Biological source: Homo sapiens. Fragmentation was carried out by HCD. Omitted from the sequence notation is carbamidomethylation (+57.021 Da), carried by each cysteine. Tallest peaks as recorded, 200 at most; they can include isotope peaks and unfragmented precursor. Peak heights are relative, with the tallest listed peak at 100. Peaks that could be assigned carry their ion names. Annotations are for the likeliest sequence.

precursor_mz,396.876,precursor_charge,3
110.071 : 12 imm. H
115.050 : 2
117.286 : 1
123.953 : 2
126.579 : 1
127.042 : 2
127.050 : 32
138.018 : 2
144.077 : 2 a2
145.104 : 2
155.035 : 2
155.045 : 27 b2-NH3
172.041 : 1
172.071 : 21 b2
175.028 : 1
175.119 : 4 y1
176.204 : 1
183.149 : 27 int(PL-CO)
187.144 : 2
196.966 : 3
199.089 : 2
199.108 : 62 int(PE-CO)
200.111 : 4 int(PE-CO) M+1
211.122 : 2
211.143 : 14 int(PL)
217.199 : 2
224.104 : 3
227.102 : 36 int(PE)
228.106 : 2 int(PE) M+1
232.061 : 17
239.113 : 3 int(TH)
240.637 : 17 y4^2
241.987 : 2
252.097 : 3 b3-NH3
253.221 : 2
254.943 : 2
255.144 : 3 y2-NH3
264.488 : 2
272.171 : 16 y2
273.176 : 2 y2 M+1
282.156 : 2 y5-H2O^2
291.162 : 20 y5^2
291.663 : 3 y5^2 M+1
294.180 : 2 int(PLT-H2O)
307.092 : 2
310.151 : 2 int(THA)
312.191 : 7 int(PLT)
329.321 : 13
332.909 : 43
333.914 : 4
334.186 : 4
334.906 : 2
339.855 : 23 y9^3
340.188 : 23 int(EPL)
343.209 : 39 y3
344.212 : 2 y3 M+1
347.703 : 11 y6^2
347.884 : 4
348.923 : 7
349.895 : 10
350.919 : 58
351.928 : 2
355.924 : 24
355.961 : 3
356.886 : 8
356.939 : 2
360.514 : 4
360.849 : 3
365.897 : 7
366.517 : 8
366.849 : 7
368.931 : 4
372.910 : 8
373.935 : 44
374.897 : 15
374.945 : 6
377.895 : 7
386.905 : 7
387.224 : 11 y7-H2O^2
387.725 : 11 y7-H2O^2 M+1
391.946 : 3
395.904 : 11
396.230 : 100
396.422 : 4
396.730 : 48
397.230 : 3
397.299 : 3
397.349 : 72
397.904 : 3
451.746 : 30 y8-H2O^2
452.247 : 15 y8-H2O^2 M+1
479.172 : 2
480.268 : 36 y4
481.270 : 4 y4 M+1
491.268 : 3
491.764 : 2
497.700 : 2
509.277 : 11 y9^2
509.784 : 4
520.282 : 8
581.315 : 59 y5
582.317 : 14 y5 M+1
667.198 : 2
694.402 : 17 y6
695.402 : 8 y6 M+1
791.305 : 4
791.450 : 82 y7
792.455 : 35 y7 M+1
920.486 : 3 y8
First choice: GNPEPLTHAPR - almost certain
Chemical formula: C51H81N17O16; Theoretical neutral mass: 1187.6047 Da; Share of listed intensity explained: 52%; Cleavages seen: 9 of 10; Organism: Homo sapiens; Precursor neutral mass: 1187.606 Da; Order not shown by the fragments: G1-N2